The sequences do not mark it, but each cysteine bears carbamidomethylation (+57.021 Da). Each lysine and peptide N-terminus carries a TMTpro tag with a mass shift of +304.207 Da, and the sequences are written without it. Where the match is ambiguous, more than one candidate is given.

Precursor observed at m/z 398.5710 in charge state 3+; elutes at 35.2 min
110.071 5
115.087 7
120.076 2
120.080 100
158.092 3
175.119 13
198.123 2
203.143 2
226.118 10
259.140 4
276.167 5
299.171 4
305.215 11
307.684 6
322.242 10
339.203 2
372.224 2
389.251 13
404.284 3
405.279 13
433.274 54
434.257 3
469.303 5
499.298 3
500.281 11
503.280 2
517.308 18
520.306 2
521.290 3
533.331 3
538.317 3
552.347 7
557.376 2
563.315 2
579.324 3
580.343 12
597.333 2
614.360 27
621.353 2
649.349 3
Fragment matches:
- 175.119: y1
- 276.167: y2
- 389.251: y3
- 517.308: y4
- 614.360: y5
- 307.684: y5++
- 433.274: b1
- 580.343: b2
- 158.092: y1-NH3
- 259.140: y2-NH3
- 372.224: y3-NH3
- 499.298: y4-H2O
- 500.281: y4-NH3
- 597.333: y5-NH3
- 299.171: y5-NH3++
- 563.315: b2-NH3
- 405.279: a1
- 552.347: a2
- 198.123: int PQ-CO
- 226.118: int PQ
- 339.203: int PQL
- 120.080: Imm-F
- 305.215: cleaved tag
Peptide candidates:
  QFPQLTR | 0.99
Monoisotopic mass: 1192.6889 Da; Precursor error: +1.9 ppm; Source protein: NADH dehydrogenase [ubiquinone] 1 beta subcomplex subunit 2, mitochondrial (NDUFB2, O95178); Protein positions: 46-52; Organism: Homo sapiens; Residues the ladder does not order: none

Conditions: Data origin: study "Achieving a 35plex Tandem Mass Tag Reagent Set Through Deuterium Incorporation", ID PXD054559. The material is from Homo sapiens. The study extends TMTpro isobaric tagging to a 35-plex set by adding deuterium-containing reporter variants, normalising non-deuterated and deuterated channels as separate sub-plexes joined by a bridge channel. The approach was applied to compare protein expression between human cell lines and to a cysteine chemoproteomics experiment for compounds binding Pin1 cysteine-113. Sample details: material: cells. Cleavage enzyme: trypsin. Fragmentation technique: HCD.